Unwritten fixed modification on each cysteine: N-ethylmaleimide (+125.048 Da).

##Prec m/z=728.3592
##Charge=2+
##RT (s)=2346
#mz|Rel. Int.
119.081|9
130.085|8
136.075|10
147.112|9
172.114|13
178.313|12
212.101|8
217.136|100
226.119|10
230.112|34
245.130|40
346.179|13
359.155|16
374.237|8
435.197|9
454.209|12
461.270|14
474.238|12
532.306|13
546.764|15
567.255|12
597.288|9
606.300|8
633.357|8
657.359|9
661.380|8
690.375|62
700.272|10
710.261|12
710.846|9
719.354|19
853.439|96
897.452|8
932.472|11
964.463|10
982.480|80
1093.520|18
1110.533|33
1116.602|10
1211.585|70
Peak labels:
130.085 y1-NH3
136.075 immonium Y
147.112 y1
212.101 int(TQ-H2O)
217.136 a2
230.112 int(TQ)
245.130 b2
346.179 b3
359.155 int(TQE)
374.237 y3
461.270 y4
474.238 b4
532.306 y5
546.764 y10-H2O++
597.288 y11-H2O++
606.300 y11++
633.357 y6
690.375 y7
719.354 precursor-H2O++
853.439 y8
964.463 y9-H2O
982.480 y9
1093.520 y10-NH3
1110.533 y10
1211.585 y11
Ranked matches:
1. MLTQEYGTASNIK	very strong
Modifications: none
Elemental formula: C62H102N16O22S
Share of listed intensity explained: 82%
Bond coverage: 10 of 12
Specificity: one end was not made by the enzyme

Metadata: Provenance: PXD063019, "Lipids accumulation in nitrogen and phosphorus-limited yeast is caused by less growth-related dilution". The study covers Yarrowia lipolytica and Rhodotorula toruloides. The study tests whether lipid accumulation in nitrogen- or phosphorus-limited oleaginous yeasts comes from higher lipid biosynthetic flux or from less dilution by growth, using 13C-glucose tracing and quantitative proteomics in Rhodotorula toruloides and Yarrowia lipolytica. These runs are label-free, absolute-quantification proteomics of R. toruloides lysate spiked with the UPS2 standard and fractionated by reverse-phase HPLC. Conditions of this sample: strain: IFO0880; material: cells; method: label-free data-dependent acquisition, Orbitrap Fusion Lumos. Cleaved with trypsin. The fragments were produced by HCD.